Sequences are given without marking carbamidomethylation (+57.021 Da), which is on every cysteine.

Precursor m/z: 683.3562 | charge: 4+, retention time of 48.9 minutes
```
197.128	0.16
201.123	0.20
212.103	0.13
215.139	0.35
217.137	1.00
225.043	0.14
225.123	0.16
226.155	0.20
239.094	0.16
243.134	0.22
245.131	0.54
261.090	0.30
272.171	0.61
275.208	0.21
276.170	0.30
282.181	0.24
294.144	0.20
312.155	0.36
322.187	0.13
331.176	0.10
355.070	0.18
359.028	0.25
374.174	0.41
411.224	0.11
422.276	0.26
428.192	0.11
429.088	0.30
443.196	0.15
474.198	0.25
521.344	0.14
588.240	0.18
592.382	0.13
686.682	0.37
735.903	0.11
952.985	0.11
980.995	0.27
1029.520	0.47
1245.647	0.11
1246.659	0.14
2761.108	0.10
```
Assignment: LMELSVPGGFDNPKFEETFAVFKK
Conf.: high, 90%
Modifications: none
Elemental formula: C128H192N28O36S
Calculated mass: 2729.3775 Da
Bond coverage: 10 of 23
Precursor neutral mass: 2729.396 Da
Order taken from the database: L1-M2, L4-V6, G8-N12, P13-K14, F15-F19
Assigned peaks: int VP = 197.128 | int LS = 201.123 | int NP = 212.103 | int EL-CO = 215.139 | a2 = 217.137 | int EL-H2O = 225.123 | int PK = 226.155 | int EL = 243.134 | b2 = 245.131 | int ME = 261.090 | y2 = 275.208 | int KF = 276.170 | b3 = 374.174 | y3 = 422.276 | int FDNP = 474.198 | y4 = 521.344 | int PGGFDN = 588.240 | y5 = 592.382 | y18³⁺ = 686.682 | y12²⁺ = 735.903 | y17²⁺ = 980.995 | y18²⁺ = 1029.520 | y10 = 1245.647 | y10+i = 1246.659

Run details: Sample origin: Roseburia intestinalis L1-82. The sample: strain: L1-82; genome: PRJNA30005; medium: YCFA with 0.5% acetylated galactoglucomannan; time: mid-exponential phase. The proteins were cleaved with trypsin. Data were collected with HCD fragmentation on Q Exactive.